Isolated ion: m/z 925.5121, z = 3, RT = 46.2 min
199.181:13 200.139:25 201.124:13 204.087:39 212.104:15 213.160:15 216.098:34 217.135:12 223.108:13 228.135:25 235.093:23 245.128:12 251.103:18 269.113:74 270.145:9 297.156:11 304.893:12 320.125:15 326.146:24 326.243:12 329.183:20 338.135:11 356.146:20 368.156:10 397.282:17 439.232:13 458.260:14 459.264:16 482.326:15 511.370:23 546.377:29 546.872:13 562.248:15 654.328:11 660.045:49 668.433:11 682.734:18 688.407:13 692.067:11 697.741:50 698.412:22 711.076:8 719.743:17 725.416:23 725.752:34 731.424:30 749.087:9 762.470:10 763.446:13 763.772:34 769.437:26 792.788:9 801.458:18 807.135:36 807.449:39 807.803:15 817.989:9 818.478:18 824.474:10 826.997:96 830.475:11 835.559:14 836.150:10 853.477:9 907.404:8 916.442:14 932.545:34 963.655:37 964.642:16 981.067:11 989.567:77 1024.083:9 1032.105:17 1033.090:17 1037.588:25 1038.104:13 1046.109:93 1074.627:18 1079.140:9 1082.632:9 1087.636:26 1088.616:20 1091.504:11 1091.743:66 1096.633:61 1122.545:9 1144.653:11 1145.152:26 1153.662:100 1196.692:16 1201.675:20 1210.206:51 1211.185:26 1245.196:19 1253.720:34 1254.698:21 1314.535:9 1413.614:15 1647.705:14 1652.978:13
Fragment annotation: 269.113: y2 +SY, 356.146: y3 +S, 1122.545: y10, 511.370: b4, 835.559: b7 +PNI, 963.655: b8 +K, 482.326: b8^2+, 1091.743: b9 +K, 546.377: b9^2+, 668.433: b11^2+ +PF, 762.470: b13^2+ +ST, 1652.978: b14 +E, 826.997: b14^2+, 932.545: b16^2+ +PN, 989.567: b17^2+ +N, 1046.109: b18^2+ +L, 1096.633: b19^2+ +T, 1153.662: b20^2+ +N, 1210.206: b21^2+ +L, 1253.720: b22^2+ +S, 251.103: y2-H2O, 338.135: y3-H2O, 817.989: b14-H2O^2+, 818.478: b14-NH3^2+, 981.067: b17-NH3^2+, 1037.588: b18-NH3^2+, 1087.636: b19-H2O^2+, 1144.653: b20-H2O^2+, 1145.152: b20-NH3^2+, 1201.675: b21-NH3^2+, 1245.196: b22-NH3^2+, 199.181: a2, 200.139: internal NI-CO, 201.124: internal LS, 212.104: internal PN, 216.098: internal TN, 217.135: internal PF-CO, 228.135: internal NI, 245.128: internal PF, 326.146: internal PNN, 329.183: internal NLT, 439.232: internal PNNL, 562.248: internal PFSTE
Call: LLKRPNIKKPFSTEPNNLTNLSSY
Estimated probability: 99%
Mods: none; Formula: C125H204N34O37; Monoisotopic mass: 2773.5127 Da; Precursor mass error: +0.7 ppm; Share of listed intensity explained: 56%; Cleavages seen: 14 of 23; Neutral mass: 2773.514 Da; Stretches of unproven order: L1-R4, P5-I7, P10-F11, S12-T13, P15-N16, S23-Y24

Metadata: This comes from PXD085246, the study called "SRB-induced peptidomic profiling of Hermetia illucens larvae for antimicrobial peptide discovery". Organism(s): Hermetia illucens. Conditions of this sample: material: whole larvae; time: fifth-instar larvae, 24 h after challenge; treatment: untreated control; extract: 8 M urea lysate, ultrafiltration filtrate (peptides). Enzyme: none (no digestion step). Which instrument and fragmentation? Q Exactive HF-X and HCD.